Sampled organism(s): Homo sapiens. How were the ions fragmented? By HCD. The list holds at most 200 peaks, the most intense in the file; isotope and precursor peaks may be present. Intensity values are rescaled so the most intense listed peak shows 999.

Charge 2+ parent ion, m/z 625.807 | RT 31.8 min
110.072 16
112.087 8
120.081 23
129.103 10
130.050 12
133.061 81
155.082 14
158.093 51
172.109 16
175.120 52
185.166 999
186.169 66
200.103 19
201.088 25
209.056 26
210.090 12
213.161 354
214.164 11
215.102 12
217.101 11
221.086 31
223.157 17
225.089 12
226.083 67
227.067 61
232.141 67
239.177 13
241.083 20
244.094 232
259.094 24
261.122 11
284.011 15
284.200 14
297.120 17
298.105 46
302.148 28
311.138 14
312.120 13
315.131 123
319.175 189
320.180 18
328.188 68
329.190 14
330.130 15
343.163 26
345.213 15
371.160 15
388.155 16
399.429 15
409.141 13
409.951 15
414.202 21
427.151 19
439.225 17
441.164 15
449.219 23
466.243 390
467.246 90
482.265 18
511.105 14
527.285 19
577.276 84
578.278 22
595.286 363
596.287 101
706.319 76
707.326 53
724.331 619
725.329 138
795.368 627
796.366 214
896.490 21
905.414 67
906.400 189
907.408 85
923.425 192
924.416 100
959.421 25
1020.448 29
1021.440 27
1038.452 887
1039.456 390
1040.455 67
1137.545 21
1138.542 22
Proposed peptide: LVDQAEEFSGR 99%
Mods: none
Elemental formula: C53H83N15O20
Intensity explained: 89%
Order not fixed by the main ion series: L1-V2
Peak annotations: 185.17 -> a2+, 1038.45 -> y9+, 795.37 -> y7+, 724.33 -> y6+, 1039.46 -> y9+ iso1, 466.24 -> y4+, 595.29 -> y5+, 213.16 -> b2+, 244.09 -> internal DQ, 796.37 -> y7+ iso1, 923.43 -> y8+, 906.40 -> y8-NH3+, 319.18 -> y3+, 725.33 -> y6+ iso1, 315.13 -> internal DQA, 596.29 -> y5+ iso1, 467.25 -> y4+ iso1, 907.41 -> y8-NH3+ iso1, 577.28 -> y5-H2O+, 706.32 -> y6-H2O+, 328.19 -> b3+, 905.41 -> y8-H2O+, 232.14 -> y2+, 1040.46 -> y9+ iso2, 186.17 -> a2+ iso1, 707.33 -> y6-H2O+ iso1, 175.12 -> y1+, 158.09 -> y1-NH3+, 1020.45 -> y9-H2O+, 302.15 -> y3-NH3+, 343.16 -> internal VDQ, 201.09 -> internal AE, 259.09 -> internal EE, 449.22 -> y4-NH3+, 120.08 -> F immonium, 578.28 -> y5-H2O+ iso1, 414.20 -> internal VDQA, 241.08 -> internal EE-H2O, 527.29 -> b5+, 200.10 -> internal QA, 320.18 -> y3+ iso1, 439.23 -> b4-NH3+, 172.11 -> internal QA-CO, 330.13 -> internal AEE, 329.19 -> b3+ iso1, 312.12 -> internal AEE-H2O, 215.10 -> internal VD, 214.16 -> b2+ iso1, 112.09 -> R-NH3 immonium